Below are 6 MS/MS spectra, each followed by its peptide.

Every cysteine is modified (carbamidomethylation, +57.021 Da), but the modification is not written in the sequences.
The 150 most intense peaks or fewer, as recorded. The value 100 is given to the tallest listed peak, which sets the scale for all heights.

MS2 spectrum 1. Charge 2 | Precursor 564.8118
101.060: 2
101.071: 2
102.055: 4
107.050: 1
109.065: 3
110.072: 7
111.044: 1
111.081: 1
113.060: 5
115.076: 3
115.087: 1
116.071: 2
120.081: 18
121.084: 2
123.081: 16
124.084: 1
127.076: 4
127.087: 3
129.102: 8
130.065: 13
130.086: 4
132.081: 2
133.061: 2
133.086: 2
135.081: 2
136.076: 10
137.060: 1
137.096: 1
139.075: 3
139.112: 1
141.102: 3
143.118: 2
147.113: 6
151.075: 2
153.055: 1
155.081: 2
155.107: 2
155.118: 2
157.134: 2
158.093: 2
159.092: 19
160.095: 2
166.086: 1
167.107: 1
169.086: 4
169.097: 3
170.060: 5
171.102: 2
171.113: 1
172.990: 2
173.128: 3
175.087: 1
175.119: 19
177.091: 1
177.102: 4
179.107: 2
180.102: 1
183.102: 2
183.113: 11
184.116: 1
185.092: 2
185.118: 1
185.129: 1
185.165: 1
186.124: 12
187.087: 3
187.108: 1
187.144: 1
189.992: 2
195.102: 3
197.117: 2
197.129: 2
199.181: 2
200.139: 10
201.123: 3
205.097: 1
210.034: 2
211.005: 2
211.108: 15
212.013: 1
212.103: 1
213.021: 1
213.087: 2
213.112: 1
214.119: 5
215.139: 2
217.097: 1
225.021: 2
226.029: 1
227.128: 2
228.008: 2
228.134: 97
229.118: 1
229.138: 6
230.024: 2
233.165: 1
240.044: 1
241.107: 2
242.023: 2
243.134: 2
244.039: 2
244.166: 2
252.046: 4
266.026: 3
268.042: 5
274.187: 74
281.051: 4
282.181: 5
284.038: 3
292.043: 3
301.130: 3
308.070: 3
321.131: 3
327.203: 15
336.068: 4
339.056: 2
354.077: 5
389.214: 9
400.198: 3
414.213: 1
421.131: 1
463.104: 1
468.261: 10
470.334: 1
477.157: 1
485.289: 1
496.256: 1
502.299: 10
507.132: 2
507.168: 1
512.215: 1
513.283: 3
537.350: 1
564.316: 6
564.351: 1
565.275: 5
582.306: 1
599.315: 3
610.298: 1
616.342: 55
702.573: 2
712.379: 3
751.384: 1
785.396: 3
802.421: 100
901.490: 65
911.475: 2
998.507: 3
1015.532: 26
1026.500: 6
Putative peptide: INVWNLDVR, probability 99%
Intensity explained: 62%
Order not shown by the fragments: none
Peak annotations:
ion	m/z
y1-NH3	158.093
immonium W	159.092
immonium W isotope	160.095
y1	175.119
int. NV-CO	186.124
a2	200.139
int. LD-CO	201.123
b2-NH3	211.108
int. NV	214.119
b2	228.134
int. LD	229.118
b2 isotope	229.138
y2	274.187
int. WN	301.130
b3	327.203
y3	389.214
int. NVW	400.198
int. WNL	414.213
a4	485.289
b4-NH3	496.256
y4	502.299
b4	513.283
y5-NH3	599.315
b5-NH3	610.298
y5	616.342
y6-NH3	785.396
y6	802.421
y7	901.490
y8-NH3	998.507
y8	1015.532

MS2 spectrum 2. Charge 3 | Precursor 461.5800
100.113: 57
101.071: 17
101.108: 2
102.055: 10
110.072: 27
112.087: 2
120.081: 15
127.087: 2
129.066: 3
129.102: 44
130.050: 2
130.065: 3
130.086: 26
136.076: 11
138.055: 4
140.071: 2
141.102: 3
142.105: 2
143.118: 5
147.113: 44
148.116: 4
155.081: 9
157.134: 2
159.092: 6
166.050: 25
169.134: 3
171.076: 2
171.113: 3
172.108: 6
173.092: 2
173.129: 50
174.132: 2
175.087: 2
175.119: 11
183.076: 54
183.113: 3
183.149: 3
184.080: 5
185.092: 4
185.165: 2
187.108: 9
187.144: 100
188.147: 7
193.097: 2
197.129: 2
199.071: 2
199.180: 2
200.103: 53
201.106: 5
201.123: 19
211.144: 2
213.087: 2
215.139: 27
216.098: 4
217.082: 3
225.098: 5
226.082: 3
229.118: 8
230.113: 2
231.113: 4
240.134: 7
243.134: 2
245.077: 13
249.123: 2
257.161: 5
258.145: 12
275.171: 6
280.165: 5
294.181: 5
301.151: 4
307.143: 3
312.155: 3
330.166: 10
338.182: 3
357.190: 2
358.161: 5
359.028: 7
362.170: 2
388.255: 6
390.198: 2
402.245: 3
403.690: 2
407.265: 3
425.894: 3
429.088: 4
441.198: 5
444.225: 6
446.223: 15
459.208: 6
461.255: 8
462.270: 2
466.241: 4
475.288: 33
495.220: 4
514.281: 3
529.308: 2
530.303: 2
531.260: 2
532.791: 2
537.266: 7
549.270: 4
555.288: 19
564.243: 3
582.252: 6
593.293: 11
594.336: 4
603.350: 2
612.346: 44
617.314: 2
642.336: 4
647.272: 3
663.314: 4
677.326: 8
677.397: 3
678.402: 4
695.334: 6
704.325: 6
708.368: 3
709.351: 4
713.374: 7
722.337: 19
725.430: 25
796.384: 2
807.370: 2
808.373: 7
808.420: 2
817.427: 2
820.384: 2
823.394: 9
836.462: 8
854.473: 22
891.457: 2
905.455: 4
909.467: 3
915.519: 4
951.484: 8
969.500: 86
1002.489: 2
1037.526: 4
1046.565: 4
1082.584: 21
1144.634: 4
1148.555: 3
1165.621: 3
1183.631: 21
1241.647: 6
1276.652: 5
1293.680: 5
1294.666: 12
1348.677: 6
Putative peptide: AQTLDELHSLQK, probability 99%
Intensity explained: 64%
Order not shown by the fragments: A1-Q2
Peak annotations:
ion	m/z
immonium Q	101.071
immonium K	101.108
immonium E	102.055
immonium H	110.072
y1-H2O	129.102
y1-NH3	130.086
y1	147.113
y1 isotope	148.116
a2	172.108
int. SL-CO	173.129
int. SL-CO isotope	174.132
b2-NH3	183.076
int. SL-H2O	183.113
b2-NH3 isotope	184.080
int. TL-CO	187.144
int. TL-CO isotope	188.147
int. TL-H2O	197.129
b2	200.103
b2 isotope	201.106
int. SL	201.123
int. TL	215.139
int. DE-CO	217.082
int. HS	225.098
int. LD	229.118
int. QT	230.113
int. EL	243.134
int. DE	245.077
y2-H2O	257.161
y2-NH3	258.145
y2	275.171
b3	301.151
int. TLD-H2O	312.155
int. TLD	330.166
int. LHS	338.182
int. LDE	358.161
y3	388.255
int. TLDE	459.208
int. HSLQ	466.241
y4	475.288
int. DELH	495.220
y9-H2O++	532.791
y5-H2O	594.336
y5	612.346
y6	725.430
y7-H2O	836.462
y7	854.473
y8-H2O	951.484
y8	969.500
y9	1082.584
y10-H2O	1165.621
y10	1183.631
y11-H2O	1293.680
y11-NH3	1294.666

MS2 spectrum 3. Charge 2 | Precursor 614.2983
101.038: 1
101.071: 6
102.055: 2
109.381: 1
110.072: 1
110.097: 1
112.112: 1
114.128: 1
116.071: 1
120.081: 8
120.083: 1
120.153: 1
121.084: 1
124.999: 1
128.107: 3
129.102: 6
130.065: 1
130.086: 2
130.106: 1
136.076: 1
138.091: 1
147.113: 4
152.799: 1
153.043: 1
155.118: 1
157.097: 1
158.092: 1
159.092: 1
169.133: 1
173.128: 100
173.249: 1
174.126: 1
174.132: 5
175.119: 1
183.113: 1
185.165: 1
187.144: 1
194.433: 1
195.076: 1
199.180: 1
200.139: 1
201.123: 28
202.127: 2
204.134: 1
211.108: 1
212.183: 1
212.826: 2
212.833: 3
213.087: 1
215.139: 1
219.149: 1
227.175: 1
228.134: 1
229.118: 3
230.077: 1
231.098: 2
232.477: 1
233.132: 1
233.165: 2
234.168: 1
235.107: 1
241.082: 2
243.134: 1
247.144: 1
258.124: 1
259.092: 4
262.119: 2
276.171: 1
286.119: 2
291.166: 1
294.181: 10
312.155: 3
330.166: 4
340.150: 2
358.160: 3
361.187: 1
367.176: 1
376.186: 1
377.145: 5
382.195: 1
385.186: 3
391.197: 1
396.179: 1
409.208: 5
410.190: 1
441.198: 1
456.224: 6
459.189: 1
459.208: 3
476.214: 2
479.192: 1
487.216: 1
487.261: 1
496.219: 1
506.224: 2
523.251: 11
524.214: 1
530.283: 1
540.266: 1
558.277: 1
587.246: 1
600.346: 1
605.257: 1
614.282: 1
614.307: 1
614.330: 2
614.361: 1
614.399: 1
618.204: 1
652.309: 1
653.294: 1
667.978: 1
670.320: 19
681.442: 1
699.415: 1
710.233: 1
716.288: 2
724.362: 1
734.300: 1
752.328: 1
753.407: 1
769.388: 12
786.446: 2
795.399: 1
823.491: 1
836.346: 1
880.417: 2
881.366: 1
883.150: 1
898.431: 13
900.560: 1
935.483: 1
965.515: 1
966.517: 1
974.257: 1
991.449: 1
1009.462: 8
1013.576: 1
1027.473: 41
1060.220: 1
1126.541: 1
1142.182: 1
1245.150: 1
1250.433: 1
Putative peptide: TVEEVFNDFK, probability 99%
Intensity explained: 82%
Order not shown by the fragments: none
Peak annotations:
ion	m/z
immonium E	102.055
immonium F	120.081
immonium F isotope	121.084
y1-H2O	129.102
y1-NH3	130.086
y1-H2O isotope	130.106
y1	147.113
a2	173.128
a2 isotope	174.132
b2-H2O	183.113
b2	201.123
b2 isotope	202.127
int. VE-H2O	211.108
int. VF-CO	219.149
int. VE	229.118
int. ND	230.077
int. EE-CO	231.098
int. EE-H2O	241.082
int. VF	247.144
int. EE	259.092
int. FN	262.119
y2-H2O	276.171
y2	294.181
b3-H2O	312.155
b3	330.166
int. VEE-H2O	340.150
int. VEE	358.160
int. VFN	361.187
int. EVF	376.186
int. FND	377.145
y3-H2O	391.197
y3	409.208
b4-H2O	441.198
b4	459.208
int. VFND	476.214
y4-NH3	506.224
y4	523.251
int. FNDF	524.214
a5	530.283
b5-H2O	540.266
b5	558.277
y5-H2O	652.309
y5-NH3	653.294
y5	670.320
y6	769.388
y7-H2O	880.417
y7	898.431
y8-H2O	1009.462
y8	1027.473
y9	1126.541

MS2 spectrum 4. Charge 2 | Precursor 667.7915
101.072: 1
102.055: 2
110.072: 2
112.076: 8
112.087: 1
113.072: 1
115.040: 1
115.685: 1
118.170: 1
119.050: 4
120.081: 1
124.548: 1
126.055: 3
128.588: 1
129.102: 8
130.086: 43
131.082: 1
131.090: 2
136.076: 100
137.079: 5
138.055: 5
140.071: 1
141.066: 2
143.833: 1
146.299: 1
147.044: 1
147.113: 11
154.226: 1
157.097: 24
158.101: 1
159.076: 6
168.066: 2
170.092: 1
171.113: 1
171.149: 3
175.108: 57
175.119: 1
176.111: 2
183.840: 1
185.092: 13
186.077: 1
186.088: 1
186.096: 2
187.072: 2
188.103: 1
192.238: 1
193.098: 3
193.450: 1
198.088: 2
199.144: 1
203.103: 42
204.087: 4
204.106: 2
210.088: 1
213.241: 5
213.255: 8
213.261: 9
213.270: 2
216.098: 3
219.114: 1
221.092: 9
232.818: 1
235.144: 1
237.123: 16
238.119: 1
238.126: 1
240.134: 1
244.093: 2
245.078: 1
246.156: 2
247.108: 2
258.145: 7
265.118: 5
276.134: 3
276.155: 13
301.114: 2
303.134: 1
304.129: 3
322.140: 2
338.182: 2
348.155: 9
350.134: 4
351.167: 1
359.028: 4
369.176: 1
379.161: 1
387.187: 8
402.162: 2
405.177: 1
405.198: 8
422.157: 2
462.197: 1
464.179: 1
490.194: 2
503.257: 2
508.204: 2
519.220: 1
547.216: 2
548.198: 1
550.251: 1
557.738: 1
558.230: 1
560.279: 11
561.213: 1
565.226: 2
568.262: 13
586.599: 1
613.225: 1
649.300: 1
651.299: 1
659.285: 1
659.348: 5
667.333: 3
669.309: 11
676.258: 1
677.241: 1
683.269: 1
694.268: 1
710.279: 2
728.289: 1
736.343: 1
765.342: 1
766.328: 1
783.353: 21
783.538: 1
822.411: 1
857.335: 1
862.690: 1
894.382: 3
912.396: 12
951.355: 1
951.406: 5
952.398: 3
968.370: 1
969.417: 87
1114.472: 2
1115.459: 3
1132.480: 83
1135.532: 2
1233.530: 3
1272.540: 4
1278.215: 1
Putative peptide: TTYGENTYEEK, probability 99%
Intensity explained: 78%
From protein: Stress protein DDR48-like (LOC104213908, A0A1U7V0I2)
Order not shown by the fragments: N6-T7
Peak annotations:
ion	m/z
immonium E	102.055
y1-H2O	129.102
y1-NH3	130.086
y1-NH3 isotope	131.090
immonium Y	136.076
immonium Y isotope	137.079
y1	147.113
int. GE-CO	159.076
a2	175.108
a2 isotope	176.111
b2-H2O	185.092
b2-H2O isotope	186.096
int. GE	187.072
int. NT-CO	188.103
int. YG-CO	193.098
int. NT-H2O	198.088
b2	203.103
b2 isotope	204.106
int. NT	216.098
int. YG	221.092
int. TY-CO	237.123
int. TY-CO isotope	238.126
int. EN	244.093
int. TY-H2O	247.108
y2-H2O	258.145
int. TY	265.118
y2	276.155
int. GEN	301.114
int. TYG-H2O	304.129
int. TYG	322.140
b3-H2O	348.155
int. YGE	350.134
int. NTY	379.161
y3-H2O	387.187
int. GENT	402.162
b4-H2O	405.177
y3	405.198
int. YEE	422.157
int. YGEN	464.179
int. ENTY	508.204
y4-H2O	550.251
y9-H2O++	557.738
y9-NH3++	558.230
y4	568.262
y5-H2O	651.299
y6-H2O	765.342
y6-NH3	766.328
y6	783.353
y7-H2O	894.382
y7	912.396
y8-H2O	951.406
y8-NH3	952.398
y8	969.417
y9-H2O	1114.472
y9-NH3	1115.459
y9	1132.480
y10	1233.530

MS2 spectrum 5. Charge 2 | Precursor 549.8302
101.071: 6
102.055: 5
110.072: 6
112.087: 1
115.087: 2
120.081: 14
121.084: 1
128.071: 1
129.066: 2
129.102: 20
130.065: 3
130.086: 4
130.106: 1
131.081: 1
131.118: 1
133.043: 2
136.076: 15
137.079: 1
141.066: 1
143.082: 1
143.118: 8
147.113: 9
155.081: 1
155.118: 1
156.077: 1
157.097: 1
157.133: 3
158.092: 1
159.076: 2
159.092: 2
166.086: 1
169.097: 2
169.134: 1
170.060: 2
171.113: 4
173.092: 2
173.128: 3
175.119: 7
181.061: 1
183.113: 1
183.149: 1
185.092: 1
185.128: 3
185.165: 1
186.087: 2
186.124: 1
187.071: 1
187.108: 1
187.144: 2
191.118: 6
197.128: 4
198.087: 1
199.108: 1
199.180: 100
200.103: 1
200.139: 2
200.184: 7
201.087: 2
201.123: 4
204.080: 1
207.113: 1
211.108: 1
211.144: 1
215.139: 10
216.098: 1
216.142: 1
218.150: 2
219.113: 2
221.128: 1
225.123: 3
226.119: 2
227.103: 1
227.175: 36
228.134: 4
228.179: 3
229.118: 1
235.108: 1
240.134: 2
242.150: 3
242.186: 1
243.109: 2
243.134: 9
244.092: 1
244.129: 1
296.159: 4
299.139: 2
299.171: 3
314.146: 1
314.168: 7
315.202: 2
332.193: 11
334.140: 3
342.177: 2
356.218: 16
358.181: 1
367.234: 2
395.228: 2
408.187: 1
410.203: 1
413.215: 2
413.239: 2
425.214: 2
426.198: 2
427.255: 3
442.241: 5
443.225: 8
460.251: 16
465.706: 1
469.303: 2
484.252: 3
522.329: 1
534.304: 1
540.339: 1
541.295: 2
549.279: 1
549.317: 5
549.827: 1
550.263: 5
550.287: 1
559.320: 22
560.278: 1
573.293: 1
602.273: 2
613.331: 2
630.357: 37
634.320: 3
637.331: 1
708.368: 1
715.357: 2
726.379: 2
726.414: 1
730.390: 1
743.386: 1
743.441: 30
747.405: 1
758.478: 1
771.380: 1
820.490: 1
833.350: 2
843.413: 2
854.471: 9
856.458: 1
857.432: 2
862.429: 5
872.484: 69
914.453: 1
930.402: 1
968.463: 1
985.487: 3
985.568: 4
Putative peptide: LIELAVQNAK, probability 99%
Intensity explained: 72%
From protein: Uncharacterized protein LOC107779996 (LOC107779996, A0A1S3YVD3)
Order not shown by the fragments: none
Peak annotations:
ion	m/z
immonium Q	101.071
immonium E	102.055
y1-H2O	129.102
y1-NH3	130.086
y1-H2O isotope	130.106
int. AV-CO	143.118
y1	147.113
int. LA-CO	157.133
int. NA-CO	158.092
int. AV	171.113
int. LA	185.128
int. NA	186.087
a2	199.180
y2-H2O	200.139
a2 isotope	200.184
y2-NH3	201.123
int. IE-CO	215.139
int. IE-CO isotope	216.142
y2	218.150
int. IE-H2O	225.123
b2	227.175
int. VQ	228.134
b2 isotope	228.179
int. QN	243.109
int. IE	243.134
int. ELA-H2O	296.159
int. AVQ	299.171
int. QNA	314.146
int. ELA	314.168
y3	332.193
int. VQN	342.177
b3	356.218
int. AVQN	413.215
int. ELAV	413.239
int. IELA	427.255
y4-H2O	442.241
y4-NH3	443.225
y4	460.251
b4	469.303
b5-H2O	522.329
b5	540.339
precursor++	549.827
y5	559.320
y6-NH3	613.331
y6	630.357
y7-NH3	726.414
y7	743.441
y8-H2O	854.471
y8	872.484
y9	985.568

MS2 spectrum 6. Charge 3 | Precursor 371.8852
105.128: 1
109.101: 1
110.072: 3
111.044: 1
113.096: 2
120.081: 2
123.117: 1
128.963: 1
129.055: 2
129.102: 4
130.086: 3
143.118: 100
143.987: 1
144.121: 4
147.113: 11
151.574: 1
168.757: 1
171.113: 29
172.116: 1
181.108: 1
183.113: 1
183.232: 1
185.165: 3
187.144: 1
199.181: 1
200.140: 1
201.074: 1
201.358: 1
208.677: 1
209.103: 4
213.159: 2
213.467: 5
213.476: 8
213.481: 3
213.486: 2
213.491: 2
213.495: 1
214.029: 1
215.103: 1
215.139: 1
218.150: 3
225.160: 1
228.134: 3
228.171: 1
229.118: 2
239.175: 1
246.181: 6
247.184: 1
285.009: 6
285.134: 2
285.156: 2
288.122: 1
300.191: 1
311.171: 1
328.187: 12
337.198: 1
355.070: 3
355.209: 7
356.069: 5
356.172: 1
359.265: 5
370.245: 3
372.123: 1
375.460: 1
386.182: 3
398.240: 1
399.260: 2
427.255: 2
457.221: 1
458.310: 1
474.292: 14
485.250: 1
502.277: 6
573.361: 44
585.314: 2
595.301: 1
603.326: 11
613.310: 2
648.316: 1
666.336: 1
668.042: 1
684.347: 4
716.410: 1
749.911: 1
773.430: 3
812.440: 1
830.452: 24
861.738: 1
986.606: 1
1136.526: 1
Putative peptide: IGLGGLTFHAK, probability 99%
Intensity explained: 60%
Order not shown by the fragments: I1-G2
Peak annotations:
ion	m/z
immonium H	110.072
immonium F	120.081
y1-H2O	129.102
y1-NH3	130.086
a2	143.118
a2 isotope	144.121
y1	147.113
b2	171.113
b2 isotope	172.116
int. HA-CO	181.108
int. LT-CO	187.144
y2-H2O	200.140
int. HA	209.103
int. LT	215.139
y2	218.150
int. GLG	228.134
int. FH	285.134
int. GLGG	285.156
y3-H2O	337.198
y3	355.209
int. FHA	356.172
a5	370.245
int. TFH	386.182
b5	398.240
int. TFHA	457.221
y4-NH3	485.250
y4	502.277
y5-H2O	585.314
y5	603.326
y6	716.410
y7	773.430
y8-H2O	812.440
y8	830.452

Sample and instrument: Derived from Nicotiana benthamiana. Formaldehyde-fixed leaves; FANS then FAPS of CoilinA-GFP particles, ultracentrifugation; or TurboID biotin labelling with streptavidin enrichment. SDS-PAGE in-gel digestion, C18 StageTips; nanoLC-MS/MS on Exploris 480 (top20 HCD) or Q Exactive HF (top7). The digesting enzyme was trypsin. Peaks come from MaxQuant's processed lists, in which most multiply charged fragments are given as 1+.